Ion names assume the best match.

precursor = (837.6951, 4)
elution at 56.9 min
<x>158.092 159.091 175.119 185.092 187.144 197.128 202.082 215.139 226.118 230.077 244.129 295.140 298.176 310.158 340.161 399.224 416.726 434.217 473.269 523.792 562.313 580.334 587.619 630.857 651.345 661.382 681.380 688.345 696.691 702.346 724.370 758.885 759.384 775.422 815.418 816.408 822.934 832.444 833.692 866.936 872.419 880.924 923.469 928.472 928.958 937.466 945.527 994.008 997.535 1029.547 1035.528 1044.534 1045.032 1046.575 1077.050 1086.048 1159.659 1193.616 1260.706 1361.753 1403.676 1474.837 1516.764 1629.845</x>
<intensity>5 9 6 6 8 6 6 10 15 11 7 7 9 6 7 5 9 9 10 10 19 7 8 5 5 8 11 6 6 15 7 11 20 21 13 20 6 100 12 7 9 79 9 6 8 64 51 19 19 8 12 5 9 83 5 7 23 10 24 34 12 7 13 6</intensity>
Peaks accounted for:
175.119 y1
434.217 y3
562.313 y4
661.382 y5
775.422 y6
832.444 y7
416.726 y7^2
945.527 y8
473.269 y8^2
1046.575 y9
523.792 y9^2
1159.659 y10
580.334 y10^2
1260.706 y11
630.857 y11^2
1361.753 y12
681.380 y12^2
1474.837 y13
997.535 y26^3
230.077 b2
651.345 b11^2
759.384 b13^2
816.408 b14^2
880.924 b15^2
587.619 b15^3
937.466 b16^2
994.008 b17^2
1044.534 b18^2
696.691 b18^3
158.092 y1-NH3
815.418 y7-NH3
1029.547 y9-NH3
340.161 b3-H2O
872.419 b15-NH3^2
928.958 b16-NH3^2
1035.528 b18-H2O^2
1086.048 b19-H2O^2
1193.616 b21-NH3^2
202.082 a2
187.144 internal TI-CO
197.128 internal TI-H2O
215.139 internal TI
244.129 internal DK
1045.032 b18^2+i
Assignment: (cam)-GDKPTTIVREFTDNELITTLTIGNVKC(cam)VR
Est. probability: 0.65
Alternative assignments: another sequence or form (0.35)

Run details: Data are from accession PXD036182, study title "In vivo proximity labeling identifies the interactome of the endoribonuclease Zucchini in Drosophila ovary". Source species: Drosophila melanogaster. Proteolytic enzyme: trypsin. The measurements used Orbitrap Eclipse as the mass spectrometer and HCD for fragmentation.